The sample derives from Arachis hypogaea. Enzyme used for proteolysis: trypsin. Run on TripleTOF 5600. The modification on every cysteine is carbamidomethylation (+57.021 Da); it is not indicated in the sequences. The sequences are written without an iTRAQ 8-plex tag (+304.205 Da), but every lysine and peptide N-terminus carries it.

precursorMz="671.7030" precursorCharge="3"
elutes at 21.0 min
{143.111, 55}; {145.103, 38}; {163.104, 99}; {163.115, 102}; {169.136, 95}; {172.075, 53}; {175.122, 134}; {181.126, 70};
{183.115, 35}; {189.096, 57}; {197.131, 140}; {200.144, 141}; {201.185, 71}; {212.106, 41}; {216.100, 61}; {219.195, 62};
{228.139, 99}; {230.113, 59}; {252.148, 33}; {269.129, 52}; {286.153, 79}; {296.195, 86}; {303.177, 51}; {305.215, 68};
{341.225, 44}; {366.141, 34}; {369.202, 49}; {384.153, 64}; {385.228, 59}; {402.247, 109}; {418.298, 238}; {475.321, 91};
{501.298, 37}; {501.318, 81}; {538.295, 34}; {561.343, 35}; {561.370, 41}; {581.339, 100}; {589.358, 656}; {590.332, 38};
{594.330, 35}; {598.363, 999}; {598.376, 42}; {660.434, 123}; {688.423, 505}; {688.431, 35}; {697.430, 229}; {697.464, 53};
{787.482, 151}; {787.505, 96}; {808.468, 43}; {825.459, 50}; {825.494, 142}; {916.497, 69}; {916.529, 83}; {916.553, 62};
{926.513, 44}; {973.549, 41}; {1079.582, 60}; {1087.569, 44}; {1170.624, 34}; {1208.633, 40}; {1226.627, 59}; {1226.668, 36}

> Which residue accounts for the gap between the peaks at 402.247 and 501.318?
Spacing 99.071 -> valine (V), residue mass 99.068.

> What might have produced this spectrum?
LGNVVEGNTQVPVVQR
P(correct): 99%
Lower-ranked matches: none in contention

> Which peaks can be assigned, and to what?
169.136 [VP-28 internal], 175.122 [y1], 197.131 [VP internal], 216.100 [NT internal], 230.113 [TQ internal], 286.153 [y2-17], 296.195 [VPV internal], 303.177 [y2], 305.215 [intact tag], 402.247 [y3], 418.298 [b1], 475.321 [b2], 501.318 [y4], 561.370 [a3], 581.339 [y5-17], 589.358 [b3], 598.363 [y5], 660.434 [a4], 688.431 [b4], 697.430 [y6], 787.505 [b5], 808.468 [y7-17], 825.494 [y7], 916.529 [b6], 973.549 [b7], 1079.582 [y10-18], 1170.624 [b9-18], 1208.633 [y11-18], 1226.668 [y11]

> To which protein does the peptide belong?
Uncharacterized protein (Ahy_B08g094224, A0A444Y8H9), residues 801 to 816; number of other genes with the same peptide: 1.

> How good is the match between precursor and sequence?
The expected m/z is 671.7180, making the error -22.3 ppm.